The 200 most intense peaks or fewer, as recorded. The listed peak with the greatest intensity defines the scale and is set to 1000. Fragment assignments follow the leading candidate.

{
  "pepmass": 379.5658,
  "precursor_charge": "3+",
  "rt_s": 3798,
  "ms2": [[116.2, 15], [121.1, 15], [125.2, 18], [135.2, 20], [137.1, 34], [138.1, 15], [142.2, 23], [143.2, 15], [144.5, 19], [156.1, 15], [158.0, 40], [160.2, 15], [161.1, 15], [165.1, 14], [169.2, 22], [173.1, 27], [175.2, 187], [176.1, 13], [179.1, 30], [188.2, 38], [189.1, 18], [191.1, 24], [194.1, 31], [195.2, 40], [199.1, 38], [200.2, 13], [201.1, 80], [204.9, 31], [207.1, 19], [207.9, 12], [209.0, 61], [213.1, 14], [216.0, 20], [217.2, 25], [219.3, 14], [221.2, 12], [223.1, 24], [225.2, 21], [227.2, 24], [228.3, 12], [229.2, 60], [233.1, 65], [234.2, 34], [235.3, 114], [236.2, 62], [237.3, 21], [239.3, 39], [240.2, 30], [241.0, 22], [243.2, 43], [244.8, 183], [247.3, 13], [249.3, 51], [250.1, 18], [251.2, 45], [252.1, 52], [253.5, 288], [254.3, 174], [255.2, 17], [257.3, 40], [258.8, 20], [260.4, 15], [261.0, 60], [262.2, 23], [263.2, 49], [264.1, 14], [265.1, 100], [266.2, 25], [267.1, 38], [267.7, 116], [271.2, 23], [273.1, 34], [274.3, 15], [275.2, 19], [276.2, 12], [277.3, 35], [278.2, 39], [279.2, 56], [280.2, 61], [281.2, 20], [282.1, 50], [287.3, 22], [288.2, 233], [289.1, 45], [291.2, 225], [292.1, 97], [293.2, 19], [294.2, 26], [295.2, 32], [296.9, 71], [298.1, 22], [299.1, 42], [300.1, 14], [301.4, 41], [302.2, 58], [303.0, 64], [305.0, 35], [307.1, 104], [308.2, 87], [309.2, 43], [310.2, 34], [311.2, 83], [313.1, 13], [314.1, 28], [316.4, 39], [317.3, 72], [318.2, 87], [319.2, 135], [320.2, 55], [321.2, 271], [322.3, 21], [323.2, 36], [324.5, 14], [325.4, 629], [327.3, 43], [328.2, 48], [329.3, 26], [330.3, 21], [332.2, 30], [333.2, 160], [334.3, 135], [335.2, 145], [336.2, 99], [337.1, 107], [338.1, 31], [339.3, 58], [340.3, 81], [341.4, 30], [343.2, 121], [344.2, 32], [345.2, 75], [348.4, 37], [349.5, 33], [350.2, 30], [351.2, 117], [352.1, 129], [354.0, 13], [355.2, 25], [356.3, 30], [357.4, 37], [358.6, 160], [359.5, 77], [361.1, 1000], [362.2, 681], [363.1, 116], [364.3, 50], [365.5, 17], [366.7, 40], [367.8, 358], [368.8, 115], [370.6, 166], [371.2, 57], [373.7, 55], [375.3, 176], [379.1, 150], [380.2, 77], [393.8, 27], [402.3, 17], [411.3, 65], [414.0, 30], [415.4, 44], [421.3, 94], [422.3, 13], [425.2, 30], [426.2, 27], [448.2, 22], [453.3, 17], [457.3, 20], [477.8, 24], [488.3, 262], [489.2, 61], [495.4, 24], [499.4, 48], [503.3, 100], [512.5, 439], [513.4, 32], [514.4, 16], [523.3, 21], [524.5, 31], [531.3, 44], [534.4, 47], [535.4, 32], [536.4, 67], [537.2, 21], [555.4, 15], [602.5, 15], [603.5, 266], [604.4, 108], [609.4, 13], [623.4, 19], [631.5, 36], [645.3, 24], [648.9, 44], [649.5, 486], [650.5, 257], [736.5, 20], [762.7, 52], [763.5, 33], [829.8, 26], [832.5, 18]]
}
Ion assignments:
y1 175.2
y2 288.2
y3 375.3
y4 488.3
y4^2+ 244.8
y5 603.5
y9^2+ 512.5
b4 421.3
b5 534.4
b5^2+ 267.7
b6 649.5
b6^2+ 325.4
b4 isotope 422.3
y4 isotope 489.2
y5 isotope 604.4
b6 isotope 650.5
Matches:
- IGHLLDISLR [secure]
PTMs: none
Chemical formula: C51H89N15O14
Precursor mass error: +3.7 ppm
Share of listed intensity explained: 25%
Cleavages seen: 7 of 9
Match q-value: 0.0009
Measured neutral mass: 1135.676 Da

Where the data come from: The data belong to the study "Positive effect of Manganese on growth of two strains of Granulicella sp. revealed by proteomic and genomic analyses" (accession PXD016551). The biological material was derived from Granulicella sp. Sample details: strain: WH15; genome: CP042596; material: cells (cytosolic protein extract); time: day 4 of growth; medium: PSYL5 medium. For digestion, trypsin was used. Precursors were fragmented using CID; instrument: LTQ Orbitrap Velos. Expect fragment mass errors of up to 0.5 m/z.